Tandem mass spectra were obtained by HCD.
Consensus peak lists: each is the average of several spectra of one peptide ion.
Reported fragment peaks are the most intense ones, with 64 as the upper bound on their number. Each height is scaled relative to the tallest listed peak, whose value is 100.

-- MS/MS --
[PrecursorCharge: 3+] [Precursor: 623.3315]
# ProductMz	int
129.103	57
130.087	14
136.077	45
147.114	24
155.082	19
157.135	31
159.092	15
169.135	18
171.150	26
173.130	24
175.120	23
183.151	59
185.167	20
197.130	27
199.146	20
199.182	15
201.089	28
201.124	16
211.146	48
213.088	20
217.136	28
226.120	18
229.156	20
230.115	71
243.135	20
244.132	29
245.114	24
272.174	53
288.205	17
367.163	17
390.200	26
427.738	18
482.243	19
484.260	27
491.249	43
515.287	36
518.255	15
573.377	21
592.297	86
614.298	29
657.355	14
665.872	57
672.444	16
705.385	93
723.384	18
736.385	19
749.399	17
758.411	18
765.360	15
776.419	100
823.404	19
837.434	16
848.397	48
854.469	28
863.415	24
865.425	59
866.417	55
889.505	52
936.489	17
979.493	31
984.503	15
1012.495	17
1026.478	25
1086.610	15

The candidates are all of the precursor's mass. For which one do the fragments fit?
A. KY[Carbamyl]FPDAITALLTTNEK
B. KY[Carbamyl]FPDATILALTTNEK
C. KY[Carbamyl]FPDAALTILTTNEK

Answer: B

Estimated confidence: high
Matched peaks:
776.42: y7
705.39: y6
592.30: y5
129.10: y1-H2O
866.42: b7
889.51: y8
848.40: b7-H2O
136.08: imm Y
491.25: y4
979.49: b8
390.20: y3
147.11: y1
482.24: b3
758.41: y7-H2O
1086.61: y10-NH3
765.36: b6
130.09: y1-NH3